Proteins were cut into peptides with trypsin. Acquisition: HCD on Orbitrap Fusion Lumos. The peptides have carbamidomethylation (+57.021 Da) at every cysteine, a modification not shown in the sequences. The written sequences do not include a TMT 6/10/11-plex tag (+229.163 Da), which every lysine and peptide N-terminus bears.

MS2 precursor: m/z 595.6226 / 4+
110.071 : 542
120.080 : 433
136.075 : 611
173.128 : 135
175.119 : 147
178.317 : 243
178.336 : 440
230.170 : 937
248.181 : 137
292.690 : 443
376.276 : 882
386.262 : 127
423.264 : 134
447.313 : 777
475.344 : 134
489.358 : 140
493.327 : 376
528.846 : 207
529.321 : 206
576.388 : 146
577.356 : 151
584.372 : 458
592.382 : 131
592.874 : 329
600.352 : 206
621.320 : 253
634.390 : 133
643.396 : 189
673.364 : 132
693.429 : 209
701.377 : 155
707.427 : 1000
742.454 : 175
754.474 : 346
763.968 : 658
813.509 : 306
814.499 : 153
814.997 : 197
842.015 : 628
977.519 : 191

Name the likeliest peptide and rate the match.
GLLKDAQTQLVGLHAK (very high)

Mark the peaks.
b9 2+: 707.427
tag ion: 230.170
y1: 376.276
y2: 447.313
b10 2+: 763.968
b12 2+: 842.015
Imm-H: 110.071
y3: 584.372
y3 2+: 292.690
b5 2+: 493.327
y5: 754.474
b7 2+: 592.874
b11 2+: 813.509
b6 2+: 528.846
b8 2+: 643.396
b8-H2O 2+: 634.390

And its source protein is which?
Sperm-associated antigen 5 (SPAG5, Q96R06), residues 611 to 626.

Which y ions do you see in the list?
y1, y2, y3 and y5.